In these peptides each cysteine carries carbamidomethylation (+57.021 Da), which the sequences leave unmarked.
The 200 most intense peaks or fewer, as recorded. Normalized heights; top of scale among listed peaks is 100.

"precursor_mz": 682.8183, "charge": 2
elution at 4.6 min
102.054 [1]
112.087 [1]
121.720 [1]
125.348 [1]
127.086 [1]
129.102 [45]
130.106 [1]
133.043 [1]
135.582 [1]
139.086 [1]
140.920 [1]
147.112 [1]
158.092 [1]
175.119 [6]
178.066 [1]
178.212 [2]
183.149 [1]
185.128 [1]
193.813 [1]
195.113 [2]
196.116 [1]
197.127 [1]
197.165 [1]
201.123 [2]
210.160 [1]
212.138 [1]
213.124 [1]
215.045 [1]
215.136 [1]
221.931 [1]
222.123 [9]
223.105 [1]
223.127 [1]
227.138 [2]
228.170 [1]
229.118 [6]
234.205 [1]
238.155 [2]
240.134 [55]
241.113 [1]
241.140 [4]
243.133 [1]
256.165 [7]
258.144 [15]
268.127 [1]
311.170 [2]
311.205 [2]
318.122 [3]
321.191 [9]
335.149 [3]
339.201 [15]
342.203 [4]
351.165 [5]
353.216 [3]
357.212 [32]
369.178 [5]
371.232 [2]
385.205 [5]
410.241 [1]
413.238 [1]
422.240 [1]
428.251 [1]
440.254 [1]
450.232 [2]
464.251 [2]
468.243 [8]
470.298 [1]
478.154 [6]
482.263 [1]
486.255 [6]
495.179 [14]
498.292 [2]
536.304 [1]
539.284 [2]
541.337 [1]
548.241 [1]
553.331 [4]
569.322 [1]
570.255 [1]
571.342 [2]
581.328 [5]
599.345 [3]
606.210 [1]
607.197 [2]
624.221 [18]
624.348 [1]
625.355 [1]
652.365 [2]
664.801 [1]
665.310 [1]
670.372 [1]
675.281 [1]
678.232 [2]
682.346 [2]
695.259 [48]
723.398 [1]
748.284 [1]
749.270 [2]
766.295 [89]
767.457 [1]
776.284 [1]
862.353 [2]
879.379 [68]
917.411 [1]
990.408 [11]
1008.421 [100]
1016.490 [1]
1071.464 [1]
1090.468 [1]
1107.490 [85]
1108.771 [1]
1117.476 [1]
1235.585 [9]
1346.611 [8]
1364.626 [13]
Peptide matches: {"EKVELAAECCR": 0.99}
Formula: C54H93N17O20S2; Intensity explained: 81%; Bonds covered: 10 of 10; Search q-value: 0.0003; Precursor neutral mass: 1363.622 Da; Order taken from the database: none
Interpreted peaks: 1008.421 y8 | 766.295 y6 | 1107.490 y9 | 879.379 y7 | 240.134 b2-18 | 695.259 y5 | 357.212 b3 | 624.221 y4 | 339.201 b3-18 | 258.144 b2 | 495.179 y3 | 1364.626 precursor | 990.408 y8-18 | 1235.585 y10 | 468.243 b4-18 | 256.165 internal-LAA | 486.255 b4 | 478.154 y3-17 | 175.119 y1 | 229.118 internal-VE | 581.328 b5-18 | 385.205 internal-ELAA | 241.140 b2-18 isotope | 342.203 internal-VEL | 318.122 y2-17 | 335.149 y2 | 652.365 b6-18 | 749.270 y6-17 | 678.232 y5-17 | 201.123 internal-VE-28 | 607.197 y4-17 | 862.353 y7-17 | 413.238 internal-VELA | 1090.468 y9-17 | 670.372 b6 | 470.298 internal-KVEL | 133.043 Imm-C(cam) | 606.210 y4-18 | 748.284 y6-18 | 102.054 a1 | 112.087 Imm-R-17 | 158.092 y1-17 | 243.133 internal-EL | 723.398 b7-18 | 228.170 internal-KV | 185.128 internal-LA

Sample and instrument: Digestion enzyme: trypsin. Instrument: Orbitrap Fusion Lumos.